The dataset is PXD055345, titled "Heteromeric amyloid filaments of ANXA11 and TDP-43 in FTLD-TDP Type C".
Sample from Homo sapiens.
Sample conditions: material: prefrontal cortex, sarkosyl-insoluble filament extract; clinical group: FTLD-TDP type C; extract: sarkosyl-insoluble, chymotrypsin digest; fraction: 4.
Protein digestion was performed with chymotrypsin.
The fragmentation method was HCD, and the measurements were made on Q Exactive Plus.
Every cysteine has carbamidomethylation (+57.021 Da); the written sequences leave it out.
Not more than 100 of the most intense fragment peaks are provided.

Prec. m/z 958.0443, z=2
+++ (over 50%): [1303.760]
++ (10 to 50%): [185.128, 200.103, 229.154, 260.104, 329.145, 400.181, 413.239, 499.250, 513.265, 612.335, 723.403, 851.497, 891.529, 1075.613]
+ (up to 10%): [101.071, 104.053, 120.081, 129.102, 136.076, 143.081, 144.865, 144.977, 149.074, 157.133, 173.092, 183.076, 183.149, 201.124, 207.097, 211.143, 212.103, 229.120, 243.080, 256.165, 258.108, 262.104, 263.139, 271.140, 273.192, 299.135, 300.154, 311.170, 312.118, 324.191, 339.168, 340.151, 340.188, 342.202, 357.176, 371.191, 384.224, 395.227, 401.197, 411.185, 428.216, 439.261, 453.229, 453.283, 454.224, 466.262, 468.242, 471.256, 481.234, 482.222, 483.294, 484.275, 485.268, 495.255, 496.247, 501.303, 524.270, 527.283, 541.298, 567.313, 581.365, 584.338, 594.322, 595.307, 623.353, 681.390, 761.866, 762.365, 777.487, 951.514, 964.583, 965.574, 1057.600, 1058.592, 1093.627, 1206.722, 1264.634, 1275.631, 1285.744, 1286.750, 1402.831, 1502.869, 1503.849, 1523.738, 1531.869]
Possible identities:
- IAAQEVPIEIKPVNPSPL - secure, 99%
Mods: none
Molecular formula: C88H147N21O26
Theoretical neutral mass: 1914.0826 Da
Explained intensity: 67%
Bond coverage: 12 of 17
Termini: one end was not made by the enzyme
Order taken from the database: I1-A2, P7-I8, P12-V13, P15-S16, P17-L18
Identified fragments: 1303.760 y12 | 229.154 y2 | 723.403 y7 | 513.265 b5 | 400.181 int AAQE | 612.335 b6 | 329.145 int AQE | 1075.613 y10-H2O | 851.497 y8 | 413.239 y4 | 185.128 b2 | 200.103 int AQ | 357.176 int QEV | 1402.831 y13 | 258.108 int QE | 495.255 b5-H2O | 271.140 int AAQ | 384.224 b4 | 340.188 int PIE | 964.583 y9 | 581.365 int PIEIK | 428.216 int AQEV | 229.120 int EV | 584.338 a6 | 1093.627 y10 | 101.071 immonium Q | 1531.869 y14 | 485.268 a5 | 395.227 y4-H2O | 1286.750 y12-H2O iso1 | 311.170 int PVN | 256.165 b3 | 1285.744 y12-H2O | 1502.869 b14 | 527.283 y5 | 212.103 int NP | 211.143 y2-H2O | 339.168 int QEV-H2O | 201.124 int EV-CO | 594.322 b6-H2O | 157.133 a2 | 595.307 b6-NH3 | 299.135 int NPS | 143.081 int AA | 951.514 b9